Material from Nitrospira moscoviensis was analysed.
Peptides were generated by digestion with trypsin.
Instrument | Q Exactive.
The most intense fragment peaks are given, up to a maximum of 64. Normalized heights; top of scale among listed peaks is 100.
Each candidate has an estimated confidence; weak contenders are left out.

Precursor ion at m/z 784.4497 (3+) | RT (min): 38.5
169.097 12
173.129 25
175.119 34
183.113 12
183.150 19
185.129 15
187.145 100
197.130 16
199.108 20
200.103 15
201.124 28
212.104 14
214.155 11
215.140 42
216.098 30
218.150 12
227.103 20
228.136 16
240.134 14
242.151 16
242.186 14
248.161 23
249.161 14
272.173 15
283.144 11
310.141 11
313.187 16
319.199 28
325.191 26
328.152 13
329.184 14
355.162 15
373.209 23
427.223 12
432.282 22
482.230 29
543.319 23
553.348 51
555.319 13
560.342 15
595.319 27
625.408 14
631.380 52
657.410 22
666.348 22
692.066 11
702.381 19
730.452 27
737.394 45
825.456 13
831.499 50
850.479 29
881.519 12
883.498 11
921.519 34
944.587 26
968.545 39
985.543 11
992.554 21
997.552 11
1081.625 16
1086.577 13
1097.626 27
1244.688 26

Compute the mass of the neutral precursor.
2350.327 Da, from (m/z − 1.00728) × 3.

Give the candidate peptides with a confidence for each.
1. TLSQLKPSLEFYLTVAQLATK	99%

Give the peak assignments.
| m/z | ion |
|---|---|
| 248.161 | y2 |
| 319.199 | y3 |
| 432.282 | y4 |
| 560.342 | y5 |
| 631.380 | y6 |
| 730.452 | y7 |
| 831.499 | y8 |
| 944.587 | y9 |
| 215.140 | b2 |
| 543.319 | b5 |
| 1097.626 | b10 |
| 1244.688 | b11 |
| 197.130 | b2-H2O |
| 187.145 | a2 |
| 313.187 | KPS internal |
| 329.184 | LSQ internal |
| 427.223 | PSLE internal |